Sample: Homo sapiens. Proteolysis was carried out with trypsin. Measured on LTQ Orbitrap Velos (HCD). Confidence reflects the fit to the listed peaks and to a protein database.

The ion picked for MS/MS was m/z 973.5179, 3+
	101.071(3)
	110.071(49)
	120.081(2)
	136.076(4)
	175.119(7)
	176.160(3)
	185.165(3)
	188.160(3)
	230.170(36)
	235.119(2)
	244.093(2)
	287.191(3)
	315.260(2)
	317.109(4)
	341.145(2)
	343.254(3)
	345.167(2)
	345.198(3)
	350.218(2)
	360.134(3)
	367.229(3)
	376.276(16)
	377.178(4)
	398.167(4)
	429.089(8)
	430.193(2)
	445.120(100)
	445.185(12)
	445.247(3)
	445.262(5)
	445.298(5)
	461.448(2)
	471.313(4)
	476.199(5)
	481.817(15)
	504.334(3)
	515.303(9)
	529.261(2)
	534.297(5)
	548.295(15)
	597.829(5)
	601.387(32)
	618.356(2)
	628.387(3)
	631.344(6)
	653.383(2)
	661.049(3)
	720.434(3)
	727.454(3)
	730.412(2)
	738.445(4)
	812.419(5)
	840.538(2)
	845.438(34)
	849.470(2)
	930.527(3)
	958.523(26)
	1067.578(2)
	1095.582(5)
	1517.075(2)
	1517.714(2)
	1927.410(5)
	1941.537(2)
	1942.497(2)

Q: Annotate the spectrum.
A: 376.276 -> y1 +K[TMT6plex], 504.334 -> y2 +Q, 601.387 -> y3 +P, 738.445 -> y4 +H, 343.254 -> b1 +[TMT6plex]-L, 471.313 -> b2 +Q, 631.344 -> b3 +C[Carbamidomethyl], 730.412 -> b4 +V, 845.438 -> b5 +D, 958.523 -> b6 +L, 1095.582 -> b7 +H, 548.295 -> b7++, 597.829 -> b8++ +V, 812.419 -> b12++, 720.434 -> y4-H2O, 315.260 -> a1, 930.527 -> a6, 235.119 -> internal HP, 317.109 -> internal SND, 350.218 -> internal LHV, 360.134 -> internal C[Carbamidomethyl]AQ, 430.193 -> internal ISND, 101.071 -> immonium Q, 110.071 -> immonium H, 230.170 -> cleaved tag

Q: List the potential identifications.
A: {"[TMT6plex]-LQC[Carbamidomethyl]VDLHVISNDVC[Carbamidomethyl]AQVHPQK[TMT6plex]": 0.99}

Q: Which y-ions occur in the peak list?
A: y1, y2, y3 and y4.

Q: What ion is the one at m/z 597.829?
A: The ion b8++ gives the peak at m/z 597.829; it corresponds to the first 8 residues (LQCVDLHV), charge 2+.

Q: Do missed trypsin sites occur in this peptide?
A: None.

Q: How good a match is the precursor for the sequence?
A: Computed m/z 973.5175, giving +0.4 ppm error.